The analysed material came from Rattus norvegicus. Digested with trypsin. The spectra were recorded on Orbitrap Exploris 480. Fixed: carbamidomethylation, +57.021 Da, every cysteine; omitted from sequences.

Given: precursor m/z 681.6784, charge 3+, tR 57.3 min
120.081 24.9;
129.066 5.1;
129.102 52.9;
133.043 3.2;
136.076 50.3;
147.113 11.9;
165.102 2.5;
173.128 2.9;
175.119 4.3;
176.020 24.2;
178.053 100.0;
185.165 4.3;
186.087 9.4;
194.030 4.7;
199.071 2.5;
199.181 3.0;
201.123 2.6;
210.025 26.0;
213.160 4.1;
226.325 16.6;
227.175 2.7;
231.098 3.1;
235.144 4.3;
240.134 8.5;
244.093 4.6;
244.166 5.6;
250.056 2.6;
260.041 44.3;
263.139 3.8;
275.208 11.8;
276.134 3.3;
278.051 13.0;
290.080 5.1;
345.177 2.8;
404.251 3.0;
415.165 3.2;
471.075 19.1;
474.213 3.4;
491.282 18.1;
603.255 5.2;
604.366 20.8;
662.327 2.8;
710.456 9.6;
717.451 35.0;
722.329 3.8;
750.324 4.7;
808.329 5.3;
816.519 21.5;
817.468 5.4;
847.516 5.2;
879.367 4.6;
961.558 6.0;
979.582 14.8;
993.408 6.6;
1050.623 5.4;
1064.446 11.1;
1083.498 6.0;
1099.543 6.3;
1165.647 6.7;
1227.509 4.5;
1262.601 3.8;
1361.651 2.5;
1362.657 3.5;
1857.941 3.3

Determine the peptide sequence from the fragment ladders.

Converting the precursor at m/z 681.6784 (3+) to neutral mass gives 2042.013 Da.

y ladder as read from the C-terminus, with water plus a proton (19.018) as the base:
y1 147.113: +128.095 = K
y2 275.208: +128.095 = K
y3 404.251: +129.043 = E
y4 491.282: +87.031 = S
y5 604.366: +113.084 = L/I
y6 717.451: +113.085 = L/I
y7 816.519: +99.068 = V
y8 979.582: +163.063 = Y
y9 1050.623: +71.041 = A
y10 1165.647: +115.024 = D
y 1857.941: +692.294 = a gap (residues unknown)
Difference between MH+ and the last y ion: 185.08 = tentatively A + N, or G + Q, order unknown

With a proton (1.007) as the starting point, the b ladder from the N-terminus reads:
b2 186.087: +185.080 = tentatively A + N, or G + Q, order unknown
b4 474.213: +288.126 = tentatively C(+57.02) + K, order unknown
b5 603.255: +129.042 = E
b6 750.324: +147.069 = F
b8 993.408: +243.084 = tentatively D + Q, or E + N, or G + W, order unknown
b9 1064.446: +71.038 = A
b10 1227.509: +163.063 = Y

Across the two ladders, b 750.324 to the complement of y 1165.647: 128.06 = Q

So far the sequence reads {185.080}{288.126}EFQDAYVLLSEKK, with masses in place of the unread parts. Mass does not tell L from I, so L stands for either.

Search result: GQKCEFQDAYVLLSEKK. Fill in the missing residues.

GQ accounts for the 185.080 gap (calc. 185.080).
KC[Carbamidomethyl] accounts for the 288.126 gap (calc. 288.126).
Calculated mass 2042.014 Da; observed 2042.013 Da.

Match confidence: 99%
Identified fragments: 147.113 = y1, 275.208 = y2, 404.251 = y3, 491.282 = y4, 604.366 = y5, 717.451 = y6, 816.519 = y7, 979.582 = y8, 1050.623 = y9, 1165.647 = y10, 1857.941 = y15, 186.087 = b2, 474.213 = b4, 603.255 = b5, 750.324 = b6, 993.408 = b8, 1064.446 = b9, 1227.509 = b10, 129.102 = y1-H2O, 722.329 = a6, 345.177 = SEK internal, 120.081 = imm(F), 133.043 = imm(C(cam)), 136.076 = imm(Y)